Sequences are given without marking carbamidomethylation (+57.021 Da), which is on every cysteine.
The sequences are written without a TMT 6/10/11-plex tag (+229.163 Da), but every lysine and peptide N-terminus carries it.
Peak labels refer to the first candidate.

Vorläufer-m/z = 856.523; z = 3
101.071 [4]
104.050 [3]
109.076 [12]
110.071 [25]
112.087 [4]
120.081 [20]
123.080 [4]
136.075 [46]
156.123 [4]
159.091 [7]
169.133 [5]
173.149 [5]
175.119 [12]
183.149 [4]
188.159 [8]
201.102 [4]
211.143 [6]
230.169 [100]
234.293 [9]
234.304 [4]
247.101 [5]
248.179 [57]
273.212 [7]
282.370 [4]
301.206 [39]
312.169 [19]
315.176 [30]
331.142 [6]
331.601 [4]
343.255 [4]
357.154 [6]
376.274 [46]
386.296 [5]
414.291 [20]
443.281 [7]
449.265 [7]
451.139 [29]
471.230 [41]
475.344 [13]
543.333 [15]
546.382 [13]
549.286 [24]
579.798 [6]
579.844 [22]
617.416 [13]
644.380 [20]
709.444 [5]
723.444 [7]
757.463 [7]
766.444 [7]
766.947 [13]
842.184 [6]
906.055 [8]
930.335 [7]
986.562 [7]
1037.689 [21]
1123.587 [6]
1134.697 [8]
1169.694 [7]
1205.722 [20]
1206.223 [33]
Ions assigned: 101.071 (Q immonium), 112.087 (R-NH3 immonium), 120.081 (F immonium), 230.169 (tag ion), 273.212 (a1), 301.206 (b1), 376.274 (y1), 386.296 (a2), 414.291 (b2), 475.344 (y2), 543.333 (b3), 546.382 (y3), 617.416 (y4), 644.380 (b4), 757.463 (b5), 906.055 (y15 2+), 986.562 (b8), 1037.689 (y8)
Suggested sequence: ALETLTGALFQRPPLIAAVK
P(correct): 99%
Mods: only the fixed ones | Molecular formula: C114[13C]8H205N27[15N]2O30 | Monoisotopic mass: 2566.5616 Da | Matched intensity: 40% | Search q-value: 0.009 | Source protein: H/ACA ribonucleoprotein complex subunit DKC1 (Dkc1, Q9ESX5) | Protein positions: 172-191 | Protein's organism: Mus musculus | Observed mass: 2566.547 Da

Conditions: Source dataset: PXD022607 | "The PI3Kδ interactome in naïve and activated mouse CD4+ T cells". Taxon: Mus musculus. Recorded for this sample: material: CD4+ T cell blasts; extract: streptavidin affinity purification; mixed: p110δ-AviTag vs control pull-down, unstimulated vs TCR-stimulated. Digestion protease: trypsin. The peptide ions were fragmented by HCD; the mass spectrometer was Q Exactive Plus.